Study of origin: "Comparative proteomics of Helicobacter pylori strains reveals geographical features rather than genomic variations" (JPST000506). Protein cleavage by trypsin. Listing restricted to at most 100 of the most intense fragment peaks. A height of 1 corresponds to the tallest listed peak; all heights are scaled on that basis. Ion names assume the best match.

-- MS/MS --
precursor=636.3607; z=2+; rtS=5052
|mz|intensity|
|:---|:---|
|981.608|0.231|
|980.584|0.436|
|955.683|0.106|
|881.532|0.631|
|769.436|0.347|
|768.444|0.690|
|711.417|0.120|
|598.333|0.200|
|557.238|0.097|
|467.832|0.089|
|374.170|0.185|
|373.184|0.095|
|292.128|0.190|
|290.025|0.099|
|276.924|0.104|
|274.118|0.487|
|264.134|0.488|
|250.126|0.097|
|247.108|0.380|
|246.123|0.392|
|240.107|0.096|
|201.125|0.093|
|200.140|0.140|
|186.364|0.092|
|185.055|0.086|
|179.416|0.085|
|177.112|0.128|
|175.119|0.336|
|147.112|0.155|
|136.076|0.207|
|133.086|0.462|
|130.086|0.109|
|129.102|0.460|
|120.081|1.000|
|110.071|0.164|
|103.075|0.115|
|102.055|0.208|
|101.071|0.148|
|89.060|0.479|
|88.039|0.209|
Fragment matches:
y1 +R: 175.119
y4 +LFY: 598.333
y5 +I: 711.417
y6 +G: 768.444
y7 +L: 881.532
y8 +V: 980.584
b2 +QY: 292.128
b2-H2O: 274.118
b3-H2O: 373.184
b3-NH3: 374.170
a1: 101.071
a2: 264.134
imm F: 120.081
imm Y: 136.076
y6 13C: 769.436
Ranked matches:
#1 QYVLGILFYR: 0.99
Mods: none | Formula: C63H94N14O14 | Calculated monoisotopic mass: 1270.7074 Da | Precursor mass error: -0.4 ppm | Intensity explained: 54% | Order not fixed by the main ion series: Q1-Y2, L7-Y9